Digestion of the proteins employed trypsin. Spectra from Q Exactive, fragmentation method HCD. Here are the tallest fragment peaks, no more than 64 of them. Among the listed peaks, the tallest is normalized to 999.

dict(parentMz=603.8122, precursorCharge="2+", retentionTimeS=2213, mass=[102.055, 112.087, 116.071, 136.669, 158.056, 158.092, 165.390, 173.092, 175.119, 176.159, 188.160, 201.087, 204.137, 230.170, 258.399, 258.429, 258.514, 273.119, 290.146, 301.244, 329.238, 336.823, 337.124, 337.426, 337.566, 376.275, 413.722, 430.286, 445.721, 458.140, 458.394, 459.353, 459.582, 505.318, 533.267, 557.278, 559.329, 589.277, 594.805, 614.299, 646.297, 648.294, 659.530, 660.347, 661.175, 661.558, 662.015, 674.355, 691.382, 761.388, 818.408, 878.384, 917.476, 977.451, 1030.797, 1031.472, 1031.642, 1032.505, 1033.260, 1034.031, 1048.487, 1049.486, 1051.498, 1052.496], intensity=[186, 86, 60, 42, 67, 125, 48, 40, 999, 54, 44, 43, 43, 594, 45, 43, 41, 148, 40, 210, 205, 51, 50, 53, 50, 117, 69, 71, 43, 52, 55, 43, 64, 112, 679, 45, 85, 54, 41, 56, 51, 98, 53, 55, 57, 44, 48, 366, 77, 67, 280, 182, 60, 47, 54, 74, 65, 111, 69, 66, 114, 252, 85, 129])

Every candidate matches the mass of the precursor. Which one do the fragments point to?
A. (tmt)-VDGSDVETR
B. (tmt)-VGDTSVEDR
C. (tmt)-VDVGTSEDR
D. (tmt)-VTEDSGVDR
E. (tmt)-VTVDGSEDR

Option D, (tmt)-VTEDSGVDR. Matched b and y ions per candidate: 4 for A, 6 for B, 6 for C, 13 for D and 7 for E.

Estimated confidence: 0.99
Assigned peaks: imm(E) at 102.055, imm(R-NH3) at 112.087, y1-NH3 at 158.092, y1 at 175.119, cleaved tag at 230.170, y2-NH3 at 273.119, y2 at 290.146, a1 at 301.244, b1 at 329.238, b2 at 430.286, y5 at 533.267, b3 at 559.329, p-H2O++ at 594.805, y6 at 648.294, b4 at 674.355, b5 at 761.388, b6 at 818.408, y8 at 878.384, b7 at 917.476, b8 at 1032.505